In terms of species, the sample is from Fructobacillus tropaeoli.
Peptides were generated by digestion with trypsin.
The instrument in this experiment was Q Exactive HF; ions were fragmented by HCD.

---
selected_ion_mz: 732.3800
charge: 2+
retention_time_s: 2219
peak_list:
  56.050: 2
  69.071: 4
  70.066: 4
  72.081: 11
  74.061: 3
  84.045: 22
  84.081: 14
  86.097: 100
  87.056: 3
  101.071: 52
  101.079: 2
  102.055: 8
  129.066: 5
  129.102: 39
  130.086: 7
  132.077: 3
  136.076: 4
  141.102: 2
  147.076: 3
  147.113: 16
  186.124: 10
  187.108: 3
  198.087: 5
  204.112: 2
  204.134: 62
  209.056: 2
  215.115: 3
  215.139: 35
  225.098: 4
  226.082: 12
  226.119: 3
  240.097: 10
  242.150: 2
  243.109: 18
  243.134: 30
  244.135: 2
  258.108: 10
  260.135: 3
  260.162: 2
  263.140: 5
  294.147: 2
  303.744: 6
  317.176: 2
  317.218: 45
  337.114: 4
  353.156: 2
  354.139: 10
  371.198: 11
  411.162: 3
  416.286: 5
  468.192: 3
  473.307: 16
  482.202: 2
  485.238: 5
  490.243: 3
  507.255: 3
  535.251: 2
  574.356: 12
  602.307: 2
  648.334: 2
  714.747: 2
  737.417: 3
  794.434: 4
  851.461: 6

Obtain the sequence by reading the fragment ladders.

The precursor's neutral mass is 1462.745 Da, given m/z 732.3800 and charge 2+.

The y series is read from the C-terminus and starts from water plus a proton (19.018):
y1 147.113: +128.095 = K
y2 204.134: +57.021 = G
y3 317.218: +113.084 = L/I
y4 416.286: +99.068 = V
y5 473.307: +57.021 = G
y6 574.356: +101.049 = T
y7 737.417: +163.061 = Y
y8 794.434: +57.017 = G
y9 851.461: +57.027 = G
MH+ minus the last y ion: 612.29 = an unresolved gap

The b ladder begins at 1.007 (a proton) and is read from the N-terminus:
b2 243.134: +242.127 = maybe E + L/I, or K + N; order not shown
b3 371.198: +128.064 = Q
b4 485.238: +114.040 = N

Across the two ladders, b 485.238 to the complement of y 851.461: 128.06 = Q

Combined: [242.127]QNQGGYTGVLGK. These steps give only the mass of each gap. Leu and Ile weigh the same, so both are written L.

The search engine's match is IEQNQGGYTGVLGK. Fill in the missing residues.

242.127: IE, 242.127 by calculation
Total: 1462.742 Da calculated, 1462.745 Da from the precursor.

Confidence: 0.99
Labelled peaks:
  147.11 y1
  204.13 y2
  317.22 y3
  416.29 y4
  473.31 y5
  574.36 y6
  737.42 y7
  794.43 y8
  851.46 y9
  243.13 b2
  371.20 b3
  485.24 b4
  129.10 y1-H2O
  130.09 y1-NH3
  186.12 y2-H2O
  187.11 y2-NH3
  602.31 y12-H2O²⁺
  215.14 a2
  215.12 internal-QN-CO
  240.10 internal-EQ-H2O
  243.11 internal-QN
  258.11 internal-EQ
  72.08 V immonium
  74.06 T immonium
  84.05 E-H2O immonium
  84.08 K-NH3 immonium
  86.10 L/I immonium
  87.06 N immonium
  101.07 Q immonium
  102.06 E immonium
  136.08 Y immonium